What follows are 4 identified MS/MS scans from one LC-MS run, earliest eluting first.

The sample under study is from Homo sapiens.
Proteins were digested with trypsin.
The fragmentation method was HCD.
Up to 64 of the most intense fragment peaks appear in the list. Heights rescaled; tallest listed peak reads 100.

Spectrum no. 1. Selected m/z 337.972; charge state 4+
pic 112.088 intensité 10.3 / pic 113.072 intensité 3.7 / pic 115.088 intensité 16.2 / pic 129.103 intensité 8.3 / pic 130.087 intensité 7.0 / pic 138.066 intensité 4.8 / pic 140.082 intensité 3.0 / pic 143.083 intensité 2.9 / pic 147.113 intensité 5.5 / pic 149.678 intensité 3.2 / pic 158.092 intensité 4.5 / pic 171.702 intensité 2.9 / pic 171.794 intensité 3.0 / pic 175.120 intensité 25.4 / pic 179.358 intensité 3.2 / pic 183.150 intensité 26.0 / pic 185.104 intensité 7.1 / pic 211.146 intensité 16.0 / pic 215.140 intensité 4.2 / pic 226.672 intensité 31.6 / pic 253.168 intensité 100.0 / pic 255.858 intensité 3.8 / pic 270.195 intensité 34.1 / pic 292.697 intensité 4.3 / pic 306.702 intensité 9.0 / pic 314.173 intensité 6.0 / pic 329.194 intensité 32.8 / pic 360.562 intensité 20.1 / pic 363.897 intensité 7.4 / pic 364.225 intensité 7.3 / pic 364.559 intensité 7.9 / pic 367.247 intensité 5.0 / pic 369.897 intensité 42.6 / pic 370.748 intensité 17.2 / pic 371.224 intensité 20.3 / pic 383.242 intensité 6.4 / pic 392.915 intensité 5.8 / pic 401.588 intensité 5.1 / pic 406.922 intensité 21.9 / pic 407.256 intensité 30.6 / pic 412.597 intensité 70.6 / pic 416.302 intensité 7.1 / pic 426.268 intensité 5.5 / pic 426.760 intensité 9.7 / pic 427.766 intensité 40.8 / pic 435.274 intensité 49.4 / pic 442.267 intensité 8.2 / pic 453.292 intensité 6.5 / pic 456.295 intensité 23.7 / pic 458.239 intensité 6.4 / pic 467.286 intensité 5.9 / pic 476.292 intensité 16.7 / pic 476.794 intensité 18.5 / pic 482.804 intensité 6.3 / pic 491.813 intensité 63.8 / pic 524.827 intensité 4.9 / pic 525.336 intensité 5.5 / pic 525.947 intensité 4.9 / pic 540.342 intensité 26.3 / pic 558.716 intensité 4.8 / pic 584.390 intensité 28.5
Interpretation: LRPLERPALRK
ID confidence: 0.99
Molecular formula: C60H109N21O14
Matched intensity: 57%
Species: Homo sapiens
Order not fixed by the main ion series: P7-A8, L9-R10
Fragment assignments:
pic 112.088 intensité 10.3 [immonium R-NH3] / pic 113.072 intensité 3.7 [n/a] / pic 115.088 intensité 16.2 [n/a] / pic 129.103 intensité 8.3 [y1-H2O] / pic 130.087 intensité 7.0 [y1-NH3] / pic 138.066 intensité 4.8 [n/a] / pic 140.082 intensité 3.0 [n/a] / pic 143.083 intensité 2.9 [n/a] / pic 147.113 intensité 5.5 [y1] / pic 149.678 intensité 3.2 [n/a] / pic 158.092 intensité 4.5 [n/a] / pic 171.702 intensité 2.9 [n/a] / pic 171.794 intensité 3.0 [n/a] / pic 175.120 intensité 25.4 [b3-H2O++] / pic 179.358 intensité 3.2 [n/a] / pic 183.150 intensité 26.0 [PL-CO internal] / pic 185.104 intensité 7.1 [n/a] / pic 211.146 intensité 16.0 [PL internal] / pic 215.140 intensité 4.2 [n/a] / pic 226.672 intensité 31.6 [n/a] / pic 253.168 intensité 100.0 [b2-NH3] / pic 255.858 intensité 3.8 [n/a] / pic 270.195 intensité 34.1 [b2] / pic 292.697 intensité 4.3 [y5++] / pic 306.702 intensité 9.0 [n/a] / pic 314.173 intensité 6.0 [n/a] / pic 329.194 intensité 32.8 [n/a] / pic 360.562 intensité 20.1 [y9+++] / pic 363.897 intensité 7.4 [n/a] / pic 364.225 intensité 7.3 [n/a] / pic 364.559 intensité 7.9 [n/a] / pic 367.247 intensité 5.0 [b3] / pic 369.897 intensité 42.6 [n/a] / pic 370.748 intensité 17.2 [y6++] / pic 371.224 intensité 20.3 [n/a] / pic 383.242 intensité 6.4 [b6++] / pic 392.915 intensité 5.8 [n/a] / pic 401.588 intensité 5.1 [b10+++] / pic 406.922 intensité 21.9 [n/a] / pic 407.256 intensité 30.6 [n/a] / pic 412.597 intensité 70.6 [y10+++] / pic 416.302 intensité 7.1 [y3] / pic 426.268 intensité 5.5 [y7-H2O++] / pic 426.760 intensité 9.7 [y7-NH3++] / pic 427.766 intensité 40.8 [n/a] / pic 435.274 intensité 49.4 [y7++] / pic 442.267 intensité 8.2 [n/a] / pic 453.292 intensité 6.5 [n/a] / pic 456.295 intensité 23.7 [n/a] / pic 458.239 intensité 6.4 [n/a] / pic 467.286 intensité 5.9 [b8++] / pic 476.292 intensité 16.7 [n/a] / pic 476.794 intensité 18.5 [n/a] / pic 482.804 intensité 6.3 [y8-H2O++] / pic 491.813 intensité 63.8 [y8++] / pic 524.827 intensité 4.9 [n/a] / pic 525.336 intensité 5.5 [n/a] / pic 525.947 intensité 4.9 [n/a] / pic 540.342 intensité 26.3 [y9++] / pic 558.716 intensité 4.8 [n/a] / pic 584.390 intensité 28.5 [y5]

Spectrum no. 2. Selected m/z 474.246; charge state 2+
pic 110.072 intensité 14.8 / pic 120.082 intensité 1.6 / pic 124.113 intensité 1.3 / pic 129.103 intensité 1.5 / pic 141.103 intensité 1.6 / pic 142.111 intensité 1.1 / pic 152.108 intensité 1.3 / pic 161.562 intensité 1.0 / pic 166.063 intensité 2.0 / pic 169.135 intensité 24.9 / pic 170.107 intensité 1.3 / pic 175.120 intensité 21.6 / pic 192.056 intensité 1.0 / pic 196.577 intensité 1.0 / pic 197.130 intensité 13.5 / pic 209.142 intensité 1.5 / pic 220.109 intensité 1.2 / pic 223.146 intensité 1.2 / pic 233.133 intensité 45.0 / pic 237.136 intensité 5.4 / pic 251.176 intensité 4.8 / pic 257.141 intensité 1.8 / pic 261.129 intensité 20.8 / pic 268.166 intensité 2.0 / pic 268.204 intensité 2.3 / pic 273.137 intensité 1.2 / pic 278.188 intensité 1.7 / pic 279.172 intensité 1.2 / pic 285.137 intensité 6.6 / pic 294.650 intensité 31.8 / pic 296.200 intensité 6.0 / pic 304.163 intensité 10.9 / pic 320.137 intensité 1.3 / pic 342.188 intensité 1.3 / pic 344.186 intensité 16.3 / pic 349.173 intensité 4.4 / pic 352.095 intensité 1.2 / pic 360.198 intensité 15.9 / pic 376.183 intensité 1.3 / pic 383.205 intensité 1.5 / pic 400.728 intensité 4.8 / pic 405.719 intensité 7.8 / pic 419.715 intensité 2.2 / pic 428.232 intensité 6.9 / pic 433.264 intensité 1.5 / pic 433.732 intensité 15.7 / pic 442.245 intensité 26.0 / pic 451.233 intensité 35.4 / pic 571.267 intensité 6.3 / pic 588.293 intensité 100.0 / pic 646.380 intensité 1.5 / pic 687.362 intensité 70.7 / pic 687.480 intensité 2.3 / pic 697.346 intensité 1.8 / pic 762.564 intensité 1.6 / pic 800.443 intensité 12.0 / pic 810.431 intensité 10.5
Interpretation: M(+15.99)LVHFER
ID confidence: 0.99
Molecular formula: C42H66N12O11S
Matched intensity: 80%
Species: Homo sapiens
Order not fixed by the main ion series: none
Fragment assignments:
pic 110.072 intensité 14.8 [immonium H] / pic 120.082 intensité 1.6 [immonium F] / pic 124.113 intensité 1.3 [n/a] / pic 129.103 intensité 1.5 [n/a] / pic 141.103 intensité 1.6 [n/a] / pic 142.111 intensité 1.1 [n/a] / pic 152.108 intensité 1.3 [n/a] / pic 161.562 intensité 1.0 [n/a] / pic 166.063 intensité 2.0 [n/a] / pic 169.135 intensité 24.9 [n/a] / pic 170.107 intensité 1.3 [n/a] / pic 175.120 intensité 21.6 [y1] / pic 192.056 intensité 1.0 [n/a] / pic 196.577 intensité 1.0 [n/a] / pic 197.130 intensité 13.5 [b2-CH4SO] / pic 209.142 intensité 1.5 [VH-CO internal] / pic 220.109 intensité 1.2 [n/a] / pic 223.146 intensité 1.2 [n/a] / pic 233.133 intensité 45.0 [a2] / pic 237.136 intensité 5.4 [VH internal] / pic 251.176 intensité 4.8 [n/a] / pic 257.141 intensité 1.8 [HF-CO internal] / pic 261.129 intensité 20.8 [b2] / pic 268.166 intensité 2.0 [n/a] / pic 268.204 intensité 2.3 [n/a] / pic 273.137 intensité 1.2 [n/a] / pic 278.188 intensité 1.7 [n/a] / pic 279.172 intensité 1.2 [n/a] / pic 285.137 intensité 6.6 [HF internal] / pic 294.650 intensité 31.8 [y4++] / pic 296.200 intensité 6.0 [b3-CH4SO] / pic 304.163 intensité 10.9 [y2] / pic 320.137 intensité 1.3 [n/a] / pic 342.188 intensité 1.3 [b3-H2O] / pic 344.186 intensité 16.3 [y5++] / pic 349.173 intensité 4.4 [n/a] / pic 352.095 intensité 1.2 [n/a] / pic 360.198 intensité 15.9 [b3] / pic 376.183 intensité 1.3 [n/a] / pic 383.205 intensité 1.5 [n/a] / pic 400.728 intensité 4.8 [y6++] / pic 405.719 intensité 7.8 [n/a] / pic 419.715 intensité 2.2 [n/a] / pic 428.232 intensité 6.9 [n/a] / pic 433.264 intensité 1.5 [n/a] / pic 433.732 intensité 15.7 [n/a] / pic 442.245 intensité 26.0 [parent-CH4SO++] / pic 451.233 intensité 35.4 [y3] / pic 571.267 intensité 6.3 [y4-NH3] / pic 588.293 intensité 100.0 [y4] / pic 646.380 intensité 1.5 [n/a] / pic 687.362 intensité 70.7 [y5] / pic 687.480 intensité 2.3 [n/a] / pic 697.346 intensité 1.8 [n/a] / pic 762.564 intensité 1.6 [n/a] / pic 800.443 intensité 12.0 [y6] / pic 810.431 intensité 10.5 [n/a]

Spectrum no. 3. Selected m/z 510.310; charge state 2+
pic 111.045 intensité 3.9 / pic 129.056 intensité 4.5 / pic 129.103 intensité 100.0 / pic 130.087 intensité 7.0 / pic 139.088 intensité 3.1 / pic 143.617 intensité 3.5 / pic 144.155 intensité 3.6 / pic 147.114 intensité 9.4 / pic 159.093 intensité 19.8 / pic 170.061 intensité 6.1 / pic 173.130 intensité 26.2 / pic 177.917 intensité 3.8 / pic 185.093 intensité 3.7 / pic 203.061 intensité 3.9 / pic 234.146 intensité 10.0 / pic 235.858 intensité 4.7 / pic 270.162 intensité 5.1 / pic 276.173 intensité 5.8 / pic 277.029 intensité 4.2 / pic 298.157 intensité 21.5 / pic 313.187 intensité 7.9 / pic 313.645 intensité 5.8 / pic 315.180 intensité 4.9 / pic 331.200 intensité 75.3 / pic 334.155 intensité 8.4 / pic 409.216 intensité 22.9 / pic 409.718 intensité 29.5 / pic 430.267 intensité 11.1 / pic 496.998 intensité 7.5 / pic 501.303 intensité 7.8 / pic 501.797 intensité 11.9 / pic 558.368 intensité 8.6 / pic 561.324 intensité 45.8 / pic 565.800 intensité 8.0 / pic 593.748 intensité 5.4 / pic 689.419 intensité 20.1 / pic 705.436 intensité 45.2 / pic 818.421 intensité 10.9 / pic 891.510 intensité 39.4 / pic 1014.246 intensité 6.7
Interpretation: KWFKVPSK
ID confidence: 0.99
Molecular formula: C51H78N12O10
Matched intensity: 73%
Species: Homo sapiens
Order not fixed by the main ion series: none
Fragment assignments:
pic 111.045 intensité 3.9 [n/a] / pic 129.056 intensité 4.5 [n/a] / pic 129.103 intensité 100.0 [y1-H2O] / pic 130.087 intensité 7.0 [y1-NH3] / pic 139.088 intensité 3.1 [n/a] / pic 143.617 intensité 3.5 [n/a] / pic 144.155 intensité 3.6 [n/a] / pic 147.114 intensité 9.4 [y1] / pic 159.093 intensité 19.8 [immonium W] / pic 170.061 intensité 6.1 [n/a] / pic 173.130 intensité 26.2 [n/a] / pic 177.917 intensité 3.8 [n/a] / pic 185.093 intensité 3.7 [PS internal] / pic 203.061 intensité 3.9 [n/a] / pic 234.146 intensité 10.0 [y2] / pic 235.858 intensité 4.7 [n/a] / pic 270.162 intensité 5.1 [n/a] / pic 276.173 intensité 5.8 [FK internal] / pic 277.029 intensité 4.2 [n/a] / pic 298.157 intensité 21.5 [b2-NH3] / pic 313.187 intensité 7.9 [y3-H2O] / pic 313.645 intensité 5.8 [n/a] / pic 315.180 intensité 4.9 [b2] / pic 331.200 intensité 75.3 [y3] / pic 334.155 intensité 8.4 [WF internal] / pic 409.216 intensité 22.9 [n/a] / pic 409.718 intensité 29.5 [n/a] / pic 430.267 intensité 11.1 [y4] / pic 496.998 intensité 7.5 [n/a] / pic 501.303 intensité 7.8 [parent-H2O++] / pic 501.797 intensité 11.9 [parent-NH3++] / pic 558.368 intensité 8.6 [y5] / pic 561.324 intensité 45.8 [WFKV internal] / pic 565.800 intensité 8.0 [n/a] / pic 593.748 intensité 5.4 [n/a] / pic 689.419 intensité 20.1 [b5] / pic 705.436 intensité 45.2 [y6] / pic 818.421 intensité 10.9 [n/a] / pic 891.510 intensité 39.4 [y7] / pic 1014.246 intensité 6.7 [n/a]

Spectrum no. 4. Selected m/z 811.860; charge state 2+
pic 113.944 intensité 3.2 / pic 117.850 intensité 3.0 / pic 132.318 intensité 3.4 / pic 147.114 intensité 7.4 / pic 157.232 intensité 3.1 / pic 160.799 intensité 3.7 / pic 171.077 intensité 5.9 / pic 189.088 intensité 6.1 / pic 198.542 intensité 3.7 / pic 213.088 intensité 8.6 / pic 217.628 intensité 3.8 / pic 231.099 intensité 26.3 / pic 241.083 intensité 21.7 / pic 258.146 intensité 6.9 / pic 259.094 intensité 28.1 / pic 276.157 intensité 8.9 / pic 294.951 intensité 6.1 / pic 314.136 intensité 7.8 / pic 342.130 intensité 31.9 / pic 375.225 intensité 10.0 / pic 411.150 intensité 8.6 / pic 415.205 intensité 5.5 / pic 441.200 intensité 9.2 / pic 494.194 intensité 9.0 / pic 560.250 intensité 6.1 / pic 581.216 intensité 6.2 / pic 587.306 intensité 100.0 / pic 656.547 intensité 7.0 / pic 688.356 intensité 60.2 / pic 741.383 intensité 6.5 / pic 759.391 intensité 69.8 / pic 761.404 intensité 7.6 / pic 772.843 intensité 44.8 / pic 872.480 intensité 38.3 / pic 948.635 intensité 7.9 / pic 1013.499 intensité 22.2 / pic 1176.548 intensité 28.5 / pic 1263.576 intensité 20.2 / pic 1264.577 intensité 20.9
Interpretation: (+43.01)-EETSTC(+57.02)IATPDVEK
ID confidence: 0.90
Molecular formula: C65H107N17O29S
Matched intensity: 55%
Species: Homo sapiens
Order not fixed by the main ion series: E1-C6, P10-D11
Fragment assignments:
pic 113.944 intensité 3.2 [n/a] / pic 117.850 intensité 3.0 [n/a] / pic 132.318 intensité 3.4 [n/a] / pic 147.114 intensité 7.4 [y1] / pic 157.232 intensité 3.1 [n/a] / pic 160.799 intensité 3.7 [n/a] / pic 171.077 intensité 5.9 [TS-H2O internal] / pic 189.088 intensité 6.1 [TS internal] / pic 198.542 intensité 3.7 [n/a] / pic 213.088 intensité 8.6 [PD internal] / pic 217.628 intensité 3.8 [n/a] / pic 231.099 intensité 26.3 [ET internal] / pic 241.083 intensité 21.7 [n/a] / pic 258.146 intensité 6.9 [y2-H2O] / pic 259.094 intensité 28.1 [n/a] / pic 276.157 intensité 8.9 [y2] / pic 294.951 intensité 6.1 [n/a] / pic 314.136 intensité 7.8 [TPD internal] / pic 342.130 intensité 31.9 [n/a] / pic 375.225 intensité 10.0 [y3] / pic 411.150 intensité 8.6 [n/a] / pic 415.205 intensité 5.5 [n/a] / pic 441.200 intensité 9.2 [PDVE internal] / pic 494.194 intensité 9.0 [n/a] / pic 560.250 intensité 6.1 [n/a] / pic 581.216 intensité 6.2 [n/a] / pic 587.306 intensité 100.0 [y5] / pic 656.547 intensité 7.0 [n/a] / pic 688.356 intensité 60.2 [y6] / pic 741.383 intensité 6.5 [y7-H2O] / pic 759.391 intensité 69.8 [y7] / pic 761.404 intensité 7.6 [n/a] / pic 772.843 intensité 44.8 [n/a] / pic 872.480 intensité 38.3 [y8] / pic 948.635 intensité 7.9 [n/a] / pic 1013.499 intensité 22.2 [n/a] / pic 1176.548 intensité 28.5 [n/a] / pic 1263.576 intensité 20.2 [n/a] / pic 1264.577 intensité 20.9 [n/a]